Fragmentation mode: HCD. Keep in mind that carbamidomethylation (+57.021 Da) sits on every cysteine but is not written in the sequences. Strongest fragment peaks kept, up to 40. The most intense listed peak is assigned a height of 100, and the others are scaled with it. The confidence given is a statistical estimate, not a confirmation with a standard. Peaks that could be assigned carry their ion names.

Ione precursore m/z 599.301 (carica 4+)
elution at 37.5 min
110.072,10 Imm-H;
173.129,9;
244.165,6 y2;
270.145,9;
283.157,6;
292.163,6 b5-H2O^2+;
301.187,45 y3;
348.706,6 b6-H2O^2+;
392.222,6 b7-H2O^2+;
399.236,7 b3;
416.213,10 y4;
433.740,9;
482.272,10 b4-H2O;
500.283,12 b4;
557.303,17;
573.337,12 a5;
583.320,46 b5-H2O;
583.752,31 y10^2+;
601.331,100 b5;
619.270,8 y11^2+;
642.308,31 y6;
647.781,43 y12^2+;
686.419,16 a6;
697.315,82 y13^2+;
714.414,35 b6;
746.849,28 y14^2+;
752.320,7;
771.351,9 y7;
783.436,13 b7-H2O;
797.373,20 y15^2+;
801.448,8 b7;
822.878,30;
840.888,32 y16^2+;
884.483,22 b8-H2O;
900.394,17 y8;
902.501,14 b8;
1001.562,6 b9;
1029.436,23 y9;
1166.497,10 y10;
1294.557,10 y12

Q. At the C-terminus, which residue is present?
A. It is lysine (K).

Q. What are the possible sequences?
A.
  RLETTISTVVGAHEEEPEDGPK	0.99